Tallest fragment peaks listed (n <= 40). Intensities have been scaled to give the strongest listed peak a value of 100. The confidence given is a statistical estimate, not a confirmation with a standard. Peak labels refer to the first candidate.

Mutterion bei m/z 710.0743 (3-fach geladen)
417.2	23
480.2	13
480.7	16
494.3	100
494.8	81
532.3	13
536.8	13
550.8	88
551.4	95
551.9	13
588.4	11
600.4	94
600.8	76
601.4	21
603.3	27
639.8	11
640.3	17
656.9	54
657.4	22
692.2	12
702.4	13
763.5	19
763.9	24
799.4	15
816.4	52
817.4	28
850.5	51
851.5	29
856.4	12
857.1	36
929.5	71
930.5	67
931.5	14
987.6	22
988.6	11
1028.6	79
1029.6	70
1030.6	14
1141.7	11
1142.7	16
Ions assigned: 417.2 [y3 +IER]; 532.3 [y4 +D]; 603.3 [y5 +A]; 702.4 [y6 +V]; 816.4 [y7 +N]; 929.5 [y8 +L]; 1028.6 [y9 +V]; 1141.7 [y10 +L]; 640.3 [y11²⁺ +H]; 588.4 [b3 +(+304.21)-VIA]; 850.5 [b5 +FD]; 987.6 [b6 +H]; 494.3 [b6²⁺]; 550.8 [b7²⁺ +L]; 600.4 [b8²⁺ +V]; 656.9 [b9²⁺ +L]; 763.9 [b11²⁺ +NV]; 856.4 [b13²⁺ +AD]; 799.4 [y7-NH3 or b12²⁺]; 817.4 [y7 M+1]; 851.5 [b5 M+1]; 988.6 [b6 M+1]
Candidate sequences:
1) (+304.21)-VIAFDHLVLNVADIER (prob. 0.99)
Elemental formula: C91[13C]7H159N23[15N]2O27; Theoretical neutral mass: 2127.2013 Da; Precursor error: -0.1 ppm; Explained intensity: 58%; Backbone bonds with an ion: 10 of 15; Observed mass: 2127.201 Da; Residues the ladder does not order: V1-A3, F4-D5, I14-R16

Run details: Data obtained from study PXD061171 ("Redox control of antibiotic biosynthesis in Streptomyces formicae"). The biological source of the sample is Streptomyces formicae. Sample conditions: material: whole-cell biomass; medium: SFM agar; time: 5 days growth. The digestion used trypsin. Instrument: Orbitrap Eclipse (fragmentation by CID). Fragment m/z values are accurate only to about 0.5.